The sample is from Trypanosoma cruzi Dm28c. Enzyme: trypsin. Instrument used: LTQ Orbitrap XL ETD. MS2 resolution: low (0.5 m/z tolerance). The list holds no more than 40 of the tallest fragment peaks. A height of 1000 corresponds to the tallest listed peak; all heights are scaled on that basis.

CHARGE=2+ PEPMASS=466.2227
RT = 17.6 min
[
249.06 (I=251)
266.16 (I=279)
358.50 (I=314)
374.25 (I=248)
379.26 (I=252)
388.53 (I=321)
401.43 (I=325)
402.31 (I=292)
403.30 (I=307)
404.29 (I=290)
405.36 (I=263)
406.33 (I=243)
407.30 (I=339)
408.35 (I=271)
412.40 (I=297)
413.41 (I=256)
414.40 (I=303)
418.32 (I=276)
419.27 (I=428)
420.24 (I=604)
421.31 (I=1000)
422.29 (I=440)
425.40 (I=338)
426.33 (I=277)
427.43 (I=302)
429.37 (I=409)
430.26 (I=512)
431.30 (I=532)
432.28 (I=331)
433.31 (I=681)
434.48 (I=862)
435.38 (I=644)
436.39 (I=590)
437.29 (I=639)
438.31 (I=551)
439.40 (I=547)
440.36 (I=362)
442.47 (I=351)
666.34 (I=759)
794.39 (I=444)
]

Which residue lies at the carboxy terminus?
Arginine (R)

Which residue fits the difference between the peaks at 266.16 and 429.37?
The difference is 163.21, which corresponds to tyrosine (Y), residue mass 163.06.

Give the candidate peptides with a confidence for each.
* HQYEQAR	almost certain

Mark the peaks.
249.06 -> b(2)-NH3, 266.16 -> b(2), 374.25 -> y(3), 379.26 -> b(6)^2+, 429.37 -> b(3), 666.34 -> y(5), 794.39 -> y(6)

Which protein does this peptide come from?
ATP-dependent Clp protease subunit (TCDM_09350, V5AQ73), residues 371 to 377.

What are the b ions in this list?
b2, b3 and b6.

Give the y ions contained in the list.
y3, y5 and y6.